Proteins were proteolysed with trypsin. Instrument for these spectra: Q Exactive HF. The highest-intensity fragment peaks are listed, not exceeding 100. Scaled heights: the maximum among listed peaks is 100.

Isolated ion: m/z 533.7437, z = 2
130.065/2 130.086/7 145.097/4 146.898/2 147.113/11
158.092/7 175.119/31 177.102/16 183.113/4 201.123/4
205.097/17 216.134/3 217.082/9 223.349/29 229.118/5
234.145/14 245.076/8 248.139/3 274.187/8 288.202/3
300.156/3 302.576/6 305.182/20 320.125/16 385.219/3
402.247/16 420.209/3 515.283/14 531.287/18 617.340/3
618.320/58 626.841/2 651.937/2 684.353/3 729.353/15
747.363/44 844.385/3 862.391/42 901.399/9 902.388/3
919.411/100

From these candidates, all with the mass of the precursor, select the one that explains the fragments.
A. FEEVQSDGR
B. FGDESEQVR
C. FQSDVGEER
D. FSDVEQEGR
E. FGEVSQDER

Option B, FGDESEQVR.

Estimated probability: 99%
Matched peaks: y(1)-NH3 158.09, y(1) 175.12, a(2) 177.10, b(2) 205.10, int(ES) 217.08, int(DE) 245.08, y(2) 274.19, b(3) 320.13, y(3)-NH3 385.22, y(3) 402.25, y(4) 531.29, y(5) 618.32, y(6)-H2O 729.35, y(6) 747.36, y(7)-H2O 844.39, y(7) 862.39, y(8)-H2O 901.40, y(8)-NH3 902.39, y(8) 919.41